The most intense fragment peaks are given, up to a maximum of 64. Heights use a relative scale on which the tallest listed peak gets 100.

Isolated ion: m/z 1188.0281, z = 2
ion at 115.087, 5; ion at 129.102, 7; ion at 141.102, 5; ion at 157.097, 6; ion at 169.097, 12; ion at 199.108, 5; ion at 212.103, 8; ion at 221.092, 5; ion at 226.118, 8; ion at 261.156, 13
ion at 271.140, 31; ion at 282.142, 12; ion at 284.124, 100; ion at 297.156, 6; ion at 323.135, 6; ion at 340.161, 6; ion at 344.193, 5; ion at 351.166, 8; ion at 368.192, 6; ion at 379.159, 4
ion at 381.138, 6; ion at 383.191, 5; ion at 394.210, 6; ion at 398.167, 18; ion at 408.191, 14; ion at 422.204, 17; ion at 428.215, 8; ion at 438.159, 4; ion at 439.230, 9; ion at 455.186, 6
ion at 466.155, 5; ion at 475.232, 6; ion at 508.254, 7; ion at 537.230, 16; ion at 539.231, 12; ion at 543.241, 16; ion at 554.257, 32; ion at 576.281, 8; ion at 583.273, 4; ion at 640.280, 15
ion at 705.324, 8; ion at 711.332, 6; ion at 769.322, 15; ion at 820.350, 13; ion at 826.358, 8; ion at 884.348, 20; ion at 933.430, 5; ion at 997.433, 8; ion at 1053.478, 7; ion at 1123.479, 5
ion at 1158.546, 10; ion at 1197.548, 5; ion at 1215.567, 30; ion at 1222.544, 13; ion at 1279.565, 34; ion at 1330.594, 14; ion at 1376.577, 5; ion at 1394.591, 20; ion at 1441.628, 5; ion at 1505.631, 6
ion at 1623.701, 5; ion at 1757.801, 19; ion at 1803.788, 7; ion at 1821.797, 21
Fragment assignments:
internal-PAD	284.124
y11	1279.565
b6	554.257
b3	271.140
y11-CH4SO	1215.567
y16	1821.797
y7	884.348
y12	1394.591
y16-CH4SO	1757.801
internal-NPAD	398.167
b5-NH3	422.204
b6-NH3	537.230
internal-PTTQN[Deamidated]	543.241
y5	640.280
y6	769.322
y12-CH4SO	1330.594
y3	408.191
y2	261.156
y7-CH4SO	820.350
y10	1222.544
internal-PA	169.097
y4	539.231
y10-CH4SO	1158.546
b5	439.230
y8	997.433
internal-PQ	226.118
y5-CH4SO	576.281
internal-PTTQ	428.215
y6-CH4SO	705.324
b4-NH3	351.166
internal-NP	212.103
y16-H2O	1803.788
a2	129.102
b2	157.097
y13-NH3	1505.631
b4	368.192
internal-GNPA	340.161
y4-CH4SO	475.232
y3-CH4SO	344.193
internal-PA-CO	141.102
internal-PT	199.108
y8-CH4SO	933.430
y14	1623.701
y12-H2O	1376.577
internal-PQIDE	583.273
Leading candidate: VGNPADPTTQN[Deamidated]GPQIDETMM[Oxidation]NK, probable
Molecular formula: C96H155N27O39S2
Calculated mass: 2374.0417 Da
Mass error: -0.0 ppm
Matched intensity: 85%
Backbone bonds with an ion: 16 of 21
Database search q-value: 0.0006
Taxon: Spodoptera frugiperda
Measured neutral mass: 2374.042 Da

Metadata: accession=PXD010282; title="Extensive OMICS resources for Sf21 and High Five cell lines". Species in the dataset: Spodoptera frugiperda and Trichoplusia ni. Proteins were subjected to digestion with trypsin. The peak lists were processed by MaxQuant, which moves fragments of known charge to their 1+ m/z.